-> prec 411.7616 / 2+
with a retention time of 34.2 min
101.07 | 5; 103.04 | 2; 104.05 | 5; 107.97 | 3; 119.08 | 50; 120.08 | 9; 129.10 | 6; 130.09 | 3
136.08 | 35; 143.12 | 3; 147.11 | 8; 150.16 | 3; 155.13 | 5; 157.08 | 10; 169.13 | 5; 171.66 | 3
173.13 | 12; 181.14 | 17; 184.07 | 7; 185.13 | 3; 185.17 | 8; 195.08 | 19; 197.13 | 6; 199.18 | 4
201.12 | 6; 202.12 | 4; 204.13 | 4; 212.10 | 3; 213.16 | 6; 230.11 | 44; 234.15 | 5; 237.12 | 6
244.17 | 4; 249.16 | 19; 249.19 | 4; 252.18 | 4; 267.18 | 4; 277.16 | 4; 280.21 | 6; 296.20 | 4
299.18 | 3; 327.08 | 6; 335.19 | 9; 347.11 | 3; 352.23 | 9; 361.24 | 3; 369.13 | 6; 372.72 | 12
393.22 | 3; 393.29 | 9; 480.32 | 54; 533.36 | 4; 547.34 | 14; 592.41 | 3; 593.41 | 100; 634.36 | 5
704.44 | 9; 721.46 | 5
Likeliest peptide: TQISLVR(+6) (very strong, 99%)
Modifications: a heavy SILAC label on R7; Chemical formula: C29[13C]6H65N11O11; Calculated mass: 821.5066 Da; Intensity explained: 49%; Cleavages seen: 6 of 6; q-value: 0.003; Protein's organism: Homo sapiens; Residues whose order the peaks leave open: none
Matched peaks: {"593.41": "y5+", "480.32": "y4+", "230.11": "b2+", "181.14": "y1+", "173.13": "int. IS-CO", "704.44": "y6-NH3+", "352.23": "y6-H2O++", "393.29": "y3+", "185.17": "int. LV-CO", "201.12": "int. IS", "280.21": "y2+", "213.16": "int. LV", "101.07": "immonium Q", "721.46": "y6+", "202.12": "a2+", "212.10": "b2-H2O+", "361.24": "y6++"}

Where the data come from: Organism of origin: Homo sapiens. Experimental condition: strain: MKN-74; material: cells; health: stomach cancer; fraction: fraction 7. Digestion was done with trypsin. Instrument used: Q Exactive. Fragmentation used: HCD.